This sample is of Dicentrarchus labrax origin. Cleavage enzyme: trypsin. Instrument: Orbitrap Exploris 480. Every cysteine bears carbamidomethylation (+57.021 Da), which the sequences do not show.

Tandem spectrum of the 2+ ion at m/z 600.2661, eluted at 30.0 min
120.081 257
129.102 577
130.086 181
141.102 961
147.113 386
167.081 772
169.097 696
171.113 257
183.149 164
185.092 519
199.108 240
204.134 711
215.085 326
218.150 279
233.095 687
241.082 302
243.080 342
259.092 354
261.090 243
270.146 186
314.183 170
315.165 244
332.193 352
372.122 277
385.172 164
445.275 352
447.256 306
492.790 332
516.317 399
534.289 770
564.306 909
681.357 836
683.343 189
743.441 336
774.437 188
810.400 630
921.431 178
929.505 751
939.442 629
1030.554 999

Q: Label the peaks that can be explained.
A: 120.08 imm F; 129.10 y1-H2O; 130.09 y1-NH3; 147.11 y1; 218.15 y2; 233.10 a2; 243.08 b2-H2O; 261.09 b2; 372.12 b3-H2O; 447.26 y4; 534.29 y5; 681.36 y6; 810.40 y7; 921.43 y8-H2O; 939.44 y8

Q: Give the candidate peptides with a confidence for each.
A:
1) EMEEFSTQAK 0.99
Another precursor seems to contribute: APTGENLALQGK (2+, m/z 599.82): 169.10 b2; 204.13 y2; 270.15 b3; 332.19 y3; 445.28 y4; 516.32 y5; 743.44 y7; 929.51 y9; 1030.55 y10